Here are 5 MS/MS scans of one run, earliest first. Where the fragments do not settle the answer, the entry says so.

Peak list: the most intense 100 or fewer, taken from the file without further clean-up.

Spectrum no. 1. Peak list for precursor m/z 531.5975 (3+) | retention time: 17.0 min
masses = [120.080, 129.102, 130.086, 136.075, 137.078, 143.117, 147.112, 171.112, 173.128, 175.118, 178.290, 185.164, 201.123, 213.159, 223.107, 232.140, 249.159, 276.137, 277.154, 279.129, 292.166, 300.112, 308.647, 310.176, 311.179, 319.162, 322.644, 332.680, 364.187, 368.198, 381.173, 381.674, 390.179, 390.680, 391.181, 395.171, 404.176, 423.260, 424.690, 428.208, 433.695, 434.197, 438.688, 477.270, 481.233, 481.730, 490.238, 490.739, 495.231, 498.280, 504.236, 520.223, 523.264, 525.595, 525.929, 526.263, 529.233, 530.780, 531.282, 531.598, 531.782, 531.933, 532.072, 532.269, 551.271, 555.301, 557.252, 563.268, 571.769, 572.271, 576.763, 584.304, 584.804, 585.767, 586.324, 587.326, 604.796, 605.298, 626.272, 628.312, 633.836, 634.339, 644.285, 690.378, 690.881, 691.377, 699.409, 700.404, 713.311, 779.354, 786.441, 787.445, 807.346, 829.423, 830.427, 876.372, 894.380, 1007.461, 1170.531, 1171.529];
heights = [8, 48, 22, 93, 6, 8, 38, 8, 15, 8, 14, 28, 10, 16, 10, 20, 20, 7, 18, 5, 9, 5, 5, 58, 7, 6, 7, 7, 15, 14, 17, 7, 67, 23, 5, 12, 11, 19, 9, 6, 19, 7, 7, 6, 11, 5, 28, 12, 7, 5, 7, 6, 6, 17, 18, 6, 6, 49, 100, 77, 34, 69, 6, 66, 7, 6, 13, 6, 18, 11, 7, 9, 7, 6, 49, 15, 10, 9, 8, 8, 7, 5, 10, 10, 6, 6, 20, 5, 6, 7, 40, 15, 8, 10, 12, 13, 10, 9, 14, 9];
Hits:
  C[+39.9949]RKESYSIYIYK, probability 0.75
Explained peaks: y(1) (147.112), y(2) (310.176), y(3) (423.260), y(4) (586.324), y(5) (699.409), y(6) (786.441), b(2) (300.112), b(3) (428.208), b(4) (557.252), b(4)^2 (279.129), b(5) (644.285), b(5)^2 (322.644), b(6) (807.346), b(6)^2 (404.176), b(7) (894.380), b(8) (1007.461), b(8)^2 (504.236), b(9) (1170.531), b(9)^2 (585.767), y(1)-H2O (129.102), y(1)-NH3 (130.086), y(2)-H2O (292.166), b(5)-H2O (626.272), b(6)-H2O^2 (395.171), b(7)-H2O (876.372), b(7)-H2O^2 (438.688), b(8)-H2O^2 (495.231), b(9)-H2O^2 (576.763), a(6) (779.354), prec-H2O^3 (525.595), prec^3 (531.598), int. SI-CO (173.128), int. SI (201.123), int. IY-CO (249.159), int. IY (277.154), int. YSI (364.187), int. SIYI (477.270), Imm-Y (136.075), Imm-Y 13C (137.078), y(2) 13C (311.179), prec-H2O^3 13C (525.929), prec-H2O^3 13C2 (526.263), prec^3 13C (531.933), prec^3 13C2 (532.269), y(4) 13C (587.326), y(6) 13C (787.445), b(9) 13C (1171.529)

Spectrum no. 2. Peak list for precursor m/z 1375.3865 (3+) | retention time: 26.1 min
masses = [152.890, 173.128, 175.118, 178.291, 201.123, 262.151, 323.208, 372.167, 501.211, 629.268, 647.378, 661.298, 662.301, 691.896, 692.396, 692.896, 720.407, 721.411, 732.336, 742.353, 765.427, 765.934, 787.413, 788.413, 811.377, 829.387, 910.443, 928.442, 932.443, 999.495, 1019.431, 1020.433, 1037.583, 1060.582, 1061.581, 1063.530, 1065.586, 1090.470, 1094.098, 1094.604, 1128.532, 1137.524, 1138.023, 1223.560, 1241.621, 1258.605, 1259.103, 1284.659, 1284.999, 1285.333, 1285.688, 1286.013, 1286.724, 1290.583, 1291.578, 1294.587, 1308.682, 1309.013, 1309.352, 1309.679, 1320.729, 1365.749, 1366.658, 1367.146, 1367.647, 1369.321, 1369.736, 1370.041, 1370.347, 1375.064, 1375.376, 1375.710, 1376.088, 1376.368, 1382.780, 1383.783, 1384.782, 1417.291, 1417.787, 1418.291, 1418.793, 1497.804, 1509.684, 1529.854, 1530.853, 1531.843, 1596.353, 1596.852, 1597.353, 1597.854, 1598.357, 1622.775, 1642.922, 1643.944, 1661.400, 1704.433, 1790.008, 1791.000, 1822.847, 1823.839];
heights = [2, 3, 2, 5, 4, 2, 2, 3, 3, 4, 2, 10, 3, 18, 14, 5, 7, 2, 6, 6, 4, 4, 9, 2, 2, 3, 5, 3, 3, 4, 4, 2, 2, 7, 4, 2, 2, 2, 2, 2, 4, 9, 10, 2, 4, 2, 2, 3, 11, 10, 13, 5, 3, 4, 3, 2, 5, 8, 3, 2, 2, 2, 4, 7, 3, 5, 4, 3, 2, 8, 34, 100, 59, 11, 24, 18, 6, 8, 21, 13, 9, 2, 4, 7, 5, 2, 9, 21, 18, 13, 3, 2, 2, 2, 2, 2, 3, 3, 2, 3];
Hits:
  TVAPSTC[+57.0215]SKPTC[+57.0215]PPPELLGGPSVFIFPPKPKDTLMISR via the M+1 peak, probability 0.99
Formula: C186H300N46O53S3
Residues whose order the peaks leave open: T1-V2, P4-K9, P10-C12, P13-L17, G20-V23, P27-K29, P30-D32, T33-I36
Explained peaks: y(1) (175.118), y(2) (262.151), y(6) (720.407), y(9) (1060.582), y(12) (1382.780), y(12)^2 (691.896), y(13) (1529.854), y(13)^2 (765.427), y(14) (1642.922), y(15) (1790.008), y(19)^2 (1065.586), y(20)^2 (1094.098), y(26)^2 (1417.291), y(29)^2 (1596.353), y(35)^3 (1284.659), b(2) (201.123), b(9) (932.443), b(12) (1290.583), b(17) (1823.839), y(12)-NH3 (1365.749), a(2) (173.128), int. PPK (323.208), int. PPPELL (647.378), int. PSTC[+57.0215]SK (661.298), int. PSTC[+57.0215]SK 13C (662.301), y(12)^2 13C (692.396), y(12)^2 13C2 (692.896), y(6) 13C (721.411), y(13)^2 13C (765.934), y(9) 13C (1061.581), y(20)^2 13C (1094.604), y(35)^3 13C (1284.999), y(35)^3 13C2 (1285.333), b(12) 13C (1291.578), y(12) 13C (1383.783), y(12) 13C2 (1384.782), y(26)^2 13C (1417.787), y(26)^2 13C2 (1418.291), y(26)^2 13C3 (1418.793), y(13) 13C (1530.853), y(13) 13C2 (1531.843), y(29)^2 13C (1596.852), y(29)^2 13C2 (1597.353), y(29)^2 13C3 (1597.854), y(15) 13C (1791.000)

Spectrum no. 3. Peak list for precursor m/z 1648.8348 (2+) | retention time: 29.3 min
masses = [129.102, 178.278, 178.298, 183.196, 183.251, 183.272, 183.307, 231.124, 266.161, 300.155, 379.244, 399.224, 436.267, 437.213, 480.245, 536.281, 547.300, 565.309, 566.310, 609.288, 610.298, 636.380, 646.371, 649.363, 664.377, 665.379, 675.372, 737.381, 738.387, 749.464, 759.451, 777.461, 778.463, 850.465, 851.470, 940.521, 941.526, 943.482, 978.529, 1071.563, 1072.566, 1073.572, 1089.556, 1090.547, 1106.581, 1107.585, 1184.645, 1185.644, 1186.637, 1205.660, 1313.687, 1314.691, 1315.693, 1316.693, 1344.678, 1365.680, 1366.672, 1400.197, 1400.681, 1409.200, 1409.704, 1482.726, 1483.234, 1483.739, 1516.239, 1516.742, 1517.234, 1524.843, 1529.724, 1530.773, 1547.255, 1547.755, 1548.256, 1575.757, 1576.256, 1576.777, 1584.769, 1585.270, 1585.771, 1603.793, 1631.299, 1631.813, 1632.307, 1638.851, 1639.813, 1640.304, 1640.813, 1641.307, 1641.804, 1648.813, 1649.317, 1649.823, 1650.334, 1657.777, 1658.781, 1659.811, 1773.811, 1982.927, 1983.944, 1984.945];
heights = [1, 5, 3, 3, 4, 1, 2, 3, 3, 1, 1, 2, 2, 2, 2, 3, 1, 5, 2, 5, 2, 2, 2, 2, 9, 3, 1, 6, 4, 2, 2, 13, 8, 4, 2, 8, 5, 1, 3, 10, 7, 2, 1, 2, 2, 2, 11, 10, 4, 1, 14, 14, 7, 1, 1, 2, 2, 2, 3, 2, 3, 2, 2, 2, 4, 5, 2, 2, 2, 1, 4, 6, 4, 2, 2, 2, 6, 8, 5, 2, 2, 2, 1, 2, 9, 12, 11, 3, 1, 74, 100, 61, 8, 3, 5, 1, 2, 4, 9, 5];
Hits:
  KHGLEVIYMIEPIDEYC[+57.0215]VQ[+0.9840]QLKEFEGK, probability 0.75
  KHGLEVIYMIEPIDEYC[+57.0215]VQQ[+0.9840]LKEFEGK, probability 0.10
Protein: Heat shock protein HSP 90-alpha (Hsp90aa1, P07901)
Position in protein: 514-540
Explained peaks (best match): y(4) (480.245), y(5) (609.288), y(6) (737.381), y(7) (850.465), y(8) (978.529), y(9) (1107.585), y(12) (1529.724), y(13) (1658.781), y(14) (1773.811), y(16) (1983.944), y(25)^2 (1516.239), y(26)^2 (1584.769), b(2) (266.161), b(4) (436.267), b(5) (565.309), b(6) (664.377), b(7) (777.461), b(8) (940.521), b(9) (1071.563), b(10) (1184.645), b(11) (1313.687), b(14) (1638.851), b(22)^2 (1344.678), b(23)^2 (1409.200), b(24)^2 (1482.726), b(25)^2 (1547.255), b(26)^2 (1575.757), y(1)-H2O (129.102), y(9)-H2O (1089.556), y(9)-NH3 (1090.547), b(5)-H2O (547.300), b(6)-H2O (646.371), b(7)-H2O (759.451), b(23)-H2O^2 (1400.197), b(23)-NH3^2 (1400.681), a(6) (636.380), a(7) (749.464), prec-H2O^2 (1639.813), prec^2 (1648.813), int. GLE (300.155), int. GLEV (399.224), int. HGLE (437.213), b(5) 13C (566.310), b(6) 13C (665.379), y(6) 13C (738.387), b(7) 13C (778.463), y(7) 13C (851.470), b(8) 13C (941.526), b(9) 13C (1072.566), b(9) 13C2 (1073.572), b(10) 13C (1185.644), b(10) 13C2 (1186.637), b(11) 13C (1314.691), b(11) 13C2 (1315.693), b(11) 13C3 (1316.693), b(23)^2 13C (1409.704), b(24)^2 13C (1483.234), b(24)^2 13C2 (1483.739), y(25)^2 13C (1516.742), y(25)^2 13C2 (1517.234), b(25)^2 13C (1547.755), b(25)^2 13C2 (1548.256), b(26)^2 13C (1576.256), y(26)^2 13C (1585.270), y(26)^2 13C2 (1585.771), prec-H2O^2 13C (1640.304), prec-H2O^2 13C2 (1640.813), prec-H2O^2 13C3 (1641.307), prec^2 13C (1649.317), prec^2 13C2 (1649.823), prec^2 13C3 (1650.334), y(16) 13C (1984.945)

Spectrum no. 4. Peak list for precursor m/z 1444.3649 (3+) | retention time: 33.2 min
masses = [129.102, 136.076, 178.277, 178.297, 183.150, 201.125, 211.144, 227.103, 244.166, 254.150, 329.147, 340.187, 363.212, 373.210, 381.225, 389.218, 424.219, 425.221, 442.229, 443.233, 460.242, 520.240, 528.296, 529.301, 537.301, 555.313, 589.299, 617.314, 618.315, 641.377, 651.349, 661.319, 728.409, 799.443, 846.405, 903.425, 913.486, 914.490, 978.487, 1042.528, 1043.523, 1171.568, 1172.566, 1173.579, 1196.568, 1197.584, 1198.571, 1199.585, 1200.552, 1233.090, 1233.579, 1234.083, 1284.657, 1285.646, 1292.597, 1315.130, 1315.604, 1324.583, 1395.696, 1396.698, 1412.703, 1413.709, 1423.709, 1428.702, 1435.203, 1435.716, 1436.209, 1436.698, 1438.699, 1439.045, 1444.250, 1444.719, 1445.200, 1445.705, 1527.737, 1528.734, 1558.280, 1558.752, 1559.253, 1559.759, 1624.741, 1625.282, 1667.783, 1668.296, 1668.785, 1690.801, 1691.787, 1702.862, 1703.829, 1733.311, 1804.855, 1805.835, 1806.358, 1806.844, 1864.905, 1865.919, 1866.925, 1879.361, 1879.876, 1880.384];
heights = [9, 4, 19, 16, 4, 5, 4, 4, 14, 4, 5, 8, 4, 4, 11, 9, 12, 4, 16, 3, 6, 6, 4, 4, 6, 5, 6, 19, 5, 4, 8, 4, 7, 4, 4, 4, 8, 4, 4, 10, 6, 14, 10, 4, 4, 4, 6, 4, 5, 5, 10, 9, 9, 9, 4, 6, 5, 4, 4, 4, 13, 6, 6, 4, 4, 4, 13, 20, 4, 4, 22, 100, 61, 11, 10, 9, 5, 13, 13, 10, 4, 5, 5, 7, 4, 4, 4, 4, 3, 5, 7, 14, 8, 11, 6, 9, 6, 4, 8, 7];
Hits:
  ISATSIFFESMPYKVYPETGYIN[+0.9840]YDQLEENASLFHPK via the M+1 peak, probability 0.90
Formula: C201H289N43O62S
Protein: Serine hydroxymethyltransferase, cytosolic (Shmt1, P50431)
Position in protein: 154-190
Residues whose order the peaks leave open: I1-S2, A3-T4, F7-E9, S10-M11, P12-Y13, K14-V15, P17-I22, P36-K37
Explained peaks: y(2) (244.166), y(3) (381.225), y(4) (528.296), y(5) (641.377), y(6) (728.409), y(7) (799.443), y(8) (913.486), y(9) (1042.528), y(10) (1171.568), y(11) (1284.657), y(12) (1412.703), y(13) (1527.737), y(14) (1690.801), y(15) (1805.835), y(15)^2 (903.425), y(21)^2 (1233.579), y(22)^2 (1315.130), y(24)^2 (1428.702), y(26)^2 (1558.752), y(28)^2 (1667.783), y(31)^2 (1879.361), b(2) (201.125), b(4) (373.210), b(5) (460.242), b(16) (1864.905), y(1)-H2O (129.102), y(3)-H2O (363.212), y(12)-NH3 (1395.696), b(3)-H2O (254.150), b(5)-H2O (442.229), b(6)-H2O (555.313), b(9)-H2O (978.487), b(11)-H2O (1196.568), int. PE (227.103), int. PYK (389.218), int. YDQL (520.240), int. PYKVY (651.349), int. PETGYI (661.319), Imm-Y (136.076), b(5)-H2O 13C (443.233), y(4) 13C (529.301), y(8) 13C (914.490), y(9) 13C (1043.523), y(10) 13C (1172.566), y(10) 13C2 (1173.579), y(21)^2 13C (1234.083), y(12)-NH3 13C (1396.698), y(12) 13C (1413.709), y(13) 13C (1528.734), y(26)^2 13C (1559.253), y(26)^2 13C2 (1559.759), y(28)^2 13C (1668.296), y(28)^2 13C2 (1668.785), y(15) 13C (1806.844), b(16) 13C (1865.919), b(16) 13C2 (1866.925), y(31)^2 13C (1879.876), y(31)^2 13C2 (1880.384)

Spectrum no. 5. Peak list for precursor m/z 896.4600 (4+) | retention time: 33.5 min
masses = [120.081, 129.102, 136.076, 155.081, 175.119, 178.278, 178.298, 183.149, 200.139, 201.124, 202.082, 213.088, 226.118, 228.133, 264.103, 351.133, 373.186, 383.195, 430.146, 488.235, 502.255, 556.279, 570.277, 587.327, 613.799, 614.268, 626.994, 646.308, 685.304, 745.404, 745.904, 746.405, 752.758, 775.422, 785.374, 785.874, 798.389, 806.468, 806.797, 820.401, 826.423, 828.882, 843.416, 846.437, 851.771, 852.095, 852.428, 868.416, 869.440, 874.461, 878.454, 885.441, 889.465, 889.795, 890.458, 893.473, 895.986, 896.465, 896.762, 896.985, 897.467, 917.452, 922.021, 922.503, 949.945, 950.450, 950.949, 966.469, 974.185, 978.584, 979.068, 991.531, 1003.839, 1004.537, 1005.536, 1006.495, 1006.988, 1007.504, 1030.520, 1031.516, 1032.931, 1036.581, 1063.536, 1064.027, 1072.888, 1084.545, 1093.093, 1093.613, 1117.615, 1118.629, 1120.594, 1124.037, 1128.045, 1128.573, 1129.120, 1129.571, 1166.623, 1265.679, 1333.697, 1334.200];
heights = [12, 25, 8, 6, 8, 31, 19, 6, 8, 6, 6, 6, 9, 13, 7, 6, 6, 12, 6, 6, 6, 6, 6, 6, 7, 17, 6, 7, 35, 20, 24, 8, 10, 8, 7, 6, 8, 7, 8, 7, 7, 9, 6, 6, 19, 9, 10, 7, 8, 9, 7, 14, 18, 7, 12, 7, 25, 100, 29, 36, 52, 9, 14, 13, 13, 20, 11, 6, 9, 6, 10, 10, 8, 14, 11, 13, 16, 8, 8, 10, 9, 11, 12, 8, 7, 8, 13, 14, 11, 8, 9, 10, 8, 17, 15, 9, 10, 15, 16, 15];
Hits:
  WGTEDKVSHVSTGGGASLELLEGKILPGVEALSNM via the M+1 peak, probability 0.90
Formula: C156H253N41O53S
Protein: Phosphoglycerate kinase 2 (Pgk2, P09041)
Position in protein: 383-417
Residues whose order the peaks leave open: W1-V10, T12-A16, L21-I25, G28-L32, N34-M35
Explained peaks: y(2) (264.103), y(3) (351.133), y(8) (820.401), y(9) (917.452), y(10) (1030.520), b(10)^2 (570.277), b(11)^2 (613.799), b(16)^2 (785.374), b(17)^2 (828.882), b(18)^2 (885.441), b(19)^2 (949.945), b(20)^2 (1006.495), b(7)-H2O (798.389), b(16)^2 13C (785.874), b(19)^2 13C (950.450), b(19)^2 13C2 (950.949), b(20)^2 13C (1006.988), y(10) 13C (1031.516)

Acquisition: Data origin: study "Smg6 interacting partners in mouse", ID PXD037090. Sample organism: Mus musculus. Experimental condition: material: chromatoid body from testis; genotype: control (Smg6 floxed, Ngn3-Cre negative); extract: DDX4 immunoprecipitation (chromatoid body isolation). Peptides were produced with trypsin as the protease. The peptide ions were fragmented by HCD; the mass spectrometer was LTQ Orbitrap Elite.